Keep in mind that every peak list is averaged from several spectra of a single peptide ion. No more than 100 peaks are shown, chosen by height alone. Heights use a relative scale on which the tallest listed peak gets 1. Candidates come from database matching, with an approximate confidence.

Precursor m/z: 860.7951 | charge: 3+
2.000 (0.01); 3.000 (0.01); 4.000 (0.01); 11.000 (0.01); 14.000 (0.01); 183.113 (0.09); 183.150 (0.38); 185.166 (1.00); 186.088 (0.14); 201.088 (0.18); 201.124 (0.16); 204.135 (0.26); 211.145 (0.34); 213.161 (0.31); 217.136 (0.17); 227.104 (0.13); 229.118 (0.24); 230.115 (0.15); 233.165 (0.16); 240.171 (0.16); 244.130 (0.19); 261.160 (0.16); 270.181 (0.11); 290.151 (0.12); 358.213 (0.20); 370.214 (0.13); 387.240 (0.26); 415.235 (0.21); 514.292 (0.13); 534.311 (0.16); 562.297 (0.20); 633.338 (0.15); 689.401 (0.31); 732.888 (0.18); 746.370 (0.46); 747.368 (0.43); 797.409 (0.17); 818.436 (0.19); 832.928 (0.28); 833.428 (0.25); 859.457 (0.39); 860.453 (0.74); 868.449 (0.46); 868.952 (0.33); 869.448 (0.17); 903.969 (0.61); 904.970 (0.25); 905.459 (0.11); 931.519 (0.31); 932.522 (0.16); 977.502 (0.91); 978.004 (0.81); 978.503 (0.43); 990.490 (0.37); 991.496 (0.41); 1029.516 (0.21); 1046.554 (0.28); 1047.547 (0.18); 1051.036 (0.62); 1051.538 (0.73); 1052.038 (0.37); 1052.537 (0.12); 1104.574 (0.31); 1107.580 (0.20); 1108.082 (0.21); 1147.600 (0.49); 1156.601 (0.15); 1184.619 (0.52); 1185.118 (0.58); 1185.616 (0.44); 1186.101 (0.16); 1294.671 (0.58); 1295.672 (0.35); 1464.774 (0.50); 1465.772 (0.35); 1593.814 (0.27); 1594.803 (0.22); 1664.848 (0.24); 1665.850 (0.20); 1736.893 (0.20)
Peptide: VIGPLFFAAAEGLFTDLESRLEGK - 99%
Chemical formula: C120H186N28O35 | Organism: Escherichia coli | Order not fixed by the main ion series: V1-I2, G12-L13, S19-E22, G23-K24
Peak annotations: a2 (185.166), y18++ (977.502), y18++ 13C (978.004), y19++ 13C (1051.538), y19++ (1051.036), y17++ (903.969), y11 (1294.671), y22++ 13C (1185.118), y22++ (1184.619), y13 (1464.774), y10 (1147.600), y16++ (868.449), y22++ 13C2 (1185.616), y18++ 13C2 (978.503), internal PL-CO (183.150), y19++ 13C2 (1052.038), y13 13C (1465.772), y11 13C (1295.672), internal PL (211.145), y16++ 13C (868.952), b2 (213.161), y8 (931.519), y6 (689.401), y15++ (832.928), y9 (1046.554), y14 (1593.814), y2 (204.135), y15++ 13C (833.428), internal DL (229.118), y15 (1664.848), y14 13C (1594.803), y9-NH3 (1029.516), y20++ 13C (1108.082), internal GPLF (415.235), y15 13C (1665.850), internal PLF (358.213), y20++ (1107.580), y7 (818.436), internal AE (201.088), y13++ (732.888), y9 13C (1047.547), y16++ 13C2 (869.448), y14++ (797.409), internal DL-CO (201.124), internal LF (261.160), internal LF-CO (233.165), y22++ 13C3 (1186.101), y8 13C (932.522), internal FAA (290.151), y19++ 13C3 (1052.537), b3 (270.181)

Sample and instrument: The sample originates from Escherichia coli. Fragmentation by HCD.